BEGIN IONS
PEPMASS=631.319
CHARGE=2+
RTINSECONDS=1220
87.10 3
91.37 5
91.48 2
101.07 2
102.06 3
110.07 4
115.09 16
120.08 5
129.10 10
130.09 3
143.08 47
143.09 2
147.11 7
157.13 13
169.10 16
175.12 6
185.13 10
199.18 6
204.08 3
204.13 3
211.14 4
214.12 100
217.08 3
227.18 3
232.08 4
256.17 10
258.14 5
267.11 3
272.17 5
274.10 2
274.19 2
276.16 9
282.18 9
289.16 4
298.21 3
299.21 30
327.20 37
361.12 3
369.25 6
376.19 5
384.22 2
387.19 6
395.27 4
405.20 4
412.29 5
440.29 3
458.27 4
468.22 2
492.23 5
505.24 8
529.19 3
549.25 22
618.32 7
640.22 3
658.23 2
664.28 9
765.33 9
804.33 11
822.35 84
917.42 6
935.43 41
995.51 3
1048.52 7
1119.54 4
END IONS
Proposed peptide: AAALIGTDGSEEK
Confidence in the match: 99%
Other possibilities: none in contention
Chemical formula: C52H88N14O22; Theoretical neutral mass: 1260.6198 Da; Bonds covered: 11 of 12; Order not fixed by the main ion series: none
Peak identities: [(147.11, "y1"), (276.16, "y2"), (405.20, "y3"), (492.23, "y4"), (549.25, "y5"), (664.28, "y6"), (765.33, "y7"), (822.35, "y8"), (935.43, "y9"), (468.22, "y9++"), (1048.52, "y10"), (143.08, "b2"), (214.12, "b3"), (327.20, "b4"), (440.29, "b5"), (129.10, "y1-H2O"), (130.09, "y1-NH3"), (258.14, "y2-H2O"), (387.19, "y3-H2O"), (804.33, "y8-H2O"), (917.42, "y9-H2O"), (115.09, "a2"), (299.21, "a4"), (412.29, "a5"), (157.13, "int(AL-CO)"), (185.13, "int(AL)"), (199.18, "int(LI-CO)"), (217.08, "int(TD)"), (227.18, "int(LI)"), (256.17, "int(AAL)"), (274.10, "int(GTD)"), (298.21, "int(ALI)"), (369.25, "int(AALI)"), (102.06, "immonium E")]

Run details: Proteins were subjected to digestion with trypsin. The method of fragmentation was HCD.